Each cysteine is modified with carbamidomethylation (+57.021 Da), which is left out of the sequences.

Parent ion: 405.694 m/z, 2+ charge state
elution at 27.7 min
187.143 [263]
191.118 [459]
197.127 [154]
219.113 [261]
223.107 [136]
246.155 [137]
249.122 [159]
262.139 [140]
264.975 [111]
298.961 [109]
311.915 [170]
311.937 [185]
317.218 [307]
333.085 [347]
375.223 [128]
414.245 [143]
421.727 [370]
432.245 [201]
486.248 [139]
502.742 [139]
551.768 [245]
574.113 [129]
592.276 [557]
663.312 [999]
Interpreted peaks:
a2 191.118
b2 219.113
y3 317.218
CDG internal 333.085
y4 432.245
y5 592.276
y6 663.312
Best candidate: FACDGLK
Confidence: confident
Elemental formula: C35H55N9O11S
Theoretical neutral mass: 809.3742 Da
Explained intensity: 52%
Cleavages seen: 4 of 6
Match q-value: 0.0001
Taxon: Chaetomium thermophilum
Measured neutral mass: 809.373 Da
Stretches of unproven order: G5-K7

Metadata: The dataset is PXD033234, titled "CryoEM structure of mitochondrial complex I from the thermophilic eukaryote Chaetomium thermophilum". Source organism: Thermochaetoides thermophila. Recorded for this sample: material: purified mitochondrial complex I. Enzyme: trypsin. Instrument: Orbitrap Fusion Lumos; fragmentation: HCD.